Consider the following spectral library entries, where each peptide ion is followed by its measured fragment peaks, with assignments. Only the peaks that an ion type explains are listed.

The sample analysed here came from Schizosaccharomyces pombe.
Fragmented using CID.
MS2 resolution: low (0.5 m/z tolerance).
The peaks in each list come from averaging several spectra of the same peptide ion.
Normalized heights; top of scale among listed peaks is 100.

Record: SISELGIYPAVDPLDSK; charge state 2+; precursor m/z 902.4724
* 399.20 = 2 b4-18
* 512.30 = 4 b5-18
* 530.30 = 2 b5
* 541.40 = 2 y5-18
* 559.40 = 18 y5
* 569.30 = 19 b6-18
* 587.40 = 3 b6
* 672.40 = 3 a7
* 674.40 = 21 y6
* 675.40 = 3 y6+i
* 682.30 = 26 b7-18
* 683.40 = 4 b7-18+i
* 700.40 = 14 b7
* 773.50 = 3 y7
* 802.40 = 5 y15^2
* 827.40 = 8 y8-17
* 828.40 = 3 y8-17+i
* 835.40 = 3 a8
* 845.40 = 25 b8-18
* 846.40 = 5 b8-18+i
* 863.40 = 26 b8
* 864.50 = 6 b8+i
* 893.40 = 3 prec-18^2
* 923.50 = 3 y9-18
* 941.50 = 100 y9
* 1031.50 = 2 b10
* 1086.60 = 4 y10-18
* 1104.50 = 93 y10
* 1105.50 = 17 y10+i
* 1112.50 = 4 b11-18
* 1130.50 = 17 b11
* 1131.50 = 5 b11+i
* 1217.60 = 9 y11
* 1218.60 = 3 y11+i
* 1245.50 = 10 b12
* 1246.60 = 3 b12+i
* 1274.60 = 25 y12
* 1275.60 = 6 y12+i
* 1387.70 = 4 y13
* 1570.70 = 6 b15
* 1657.70 = 2 b16
Confidence: high, 99%

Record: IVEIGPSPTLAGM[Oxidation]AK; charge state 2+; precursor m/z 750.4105
* 342.20 = 10 b3
* 422.30 = 5 y4
* 427.30 = 5 a4
* 455.30 = 7 b4
* 484.30 = 6 a5
* 493.30 = 6 y5
* 512.30 = 13 b5
* 513.30 = 1 b5+i
* 523.30 = 6 y11^2
* 579.90 = 21 y12^2
* 606.40 = 3 y6
* 644.40 = 17 y13^2
* 678.40 = 2 b7-18
* 696.40 = 5 b7
* 741.50 = 7 prec-18^2
* 804.50 = 15 y8
* 805.60 = 2 y8+i
* 891.40 = 2 y9
* 970.60 = 3 y10-18
* 988.50 = 100 y10
* 1007.50 = 3 b10
* 1027.50 = 2 y11-18
* 1045.50 = 75 y11
* 1046.50 = 14 y11+i
* 1078.50 = 4 b11
* 1158.60 = 14 y12
* 1159.60 = 3 y12+i
* 1287.60 = 4 y13
* 1353.70 = 2 b14
Confidence: high, 99%

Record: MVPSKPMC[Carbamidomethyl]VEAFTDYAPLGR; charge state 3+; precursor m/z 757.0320
* 442.30 = 37 y4
* 443.40 = 4 y4+i
* 513.30 = 12 y5
* 514.30 = 1 y5+i
* 615.70 = 6 b11^2
* 674.50 = 24 y18-18^3
* 676.40 = 11 y6
* 677.40 = 3 y6+i
* 680.50 = 96 y18^3 or b12-18^2
* 689.40 = 14 b12^2
* 730.90 = 3 b13-18^2
* 739.90 = 15 b13^2
* 791.30 = 11 y7
* 797.30 = 19 b14^2
* 878.90 = 21 b15^2
* 892.40 = 11 y8
* 893.30 = 3 y8+i
* 905.50 = 10 b16-18^2
* 914.40 = 100 b16^2
* 1019.80 = 56 b18^2 or y18^2
* 1039.40 = 4 y9
* 1040.40 = 1 y9+i
* 1110.50 = 2 y10
* 1230.40 = 2 b11
Confidence: high, 99%

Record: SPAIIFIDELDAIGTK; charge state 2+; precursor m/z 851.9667
* 256.20 = 6 b3
* 305.20 = 22 y3
* 341.30 = 8 a4
* 351.20 = 5 b4-18
* 369.30 = 15 b4
* 418.30 = 9 y4
* 454.40 = 7 a5
* 464.40 = 7 b5-18
* 482.30 = 21 b5
* 489.40 = 14 y5
* 586.40 = 6 y6-18
* 604.40 = 42 y6
* 605.30 = 7 y6+i
* 611.40 = 14 b6-18 or y11^2
* 629.40 = 21 b6
* 714.50 = 7 a7
* 717.40 = 18 y7
* 724.40 = 9 b7-18
* 742.40 = 31 b7
* 743.40 = 8 b7+i
* 808.40 = 8 y15^2
* 828.40 = 15 y8-18
* 843.10 = 16 prec-18^2
* 943.50 = 8 y9-18
* 961.50 = 75 y9
* 962.50 = 15 y9+i
* 968.40 = 6 b9-18
* 986.40 = 14 b9
* 1056.40 = 7 y10-18
* 1074.50 = 51 y10
* 1075.60 = 13 y10+i
* 1099.60 = 34 b10
* 1100.50 = 10 b10+i
* 1203.70 = 12 y11-18
* 1214.60 = 16 b11
* 1215.50 = 6 b11+i
* 1221.50 = 100 y11
* 1222.60 = 27 y11+i
* 1267.70 = 6 b12-18
* 1334.60 = 66 y12
* 1335.60 = 19 y12+i
* 1398.60 = 67 b13
* 1399.70 = 22 b13+i
* 1447.70 = 7 y13
* 1455.80 = 6 b14
* 1556.70 = 6 b15
Confidence: high, 99%

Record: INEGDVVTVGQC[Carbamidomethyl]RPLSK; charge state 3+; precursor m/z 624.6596
* 228.20 = 4 b2
* 357.20 = 3 b3
* 473.30 = 5 y8^2
* 512.30 = 4 b5-17
* 523.00 = 5 y9^2
* 573.50 = 18 y10^2
* 587.20 = 3 y16^3
* 672.60 = 19 y12^2
* 730.10 = 11 y13^2
* 758.60 = 52 y14^2
* 814.10 = 8 y15-18^2
* 823.10 = 100 y15^2
* 880.10 = 42 y16^2
* 945.40 = 3 y8
Confidence: high, 99%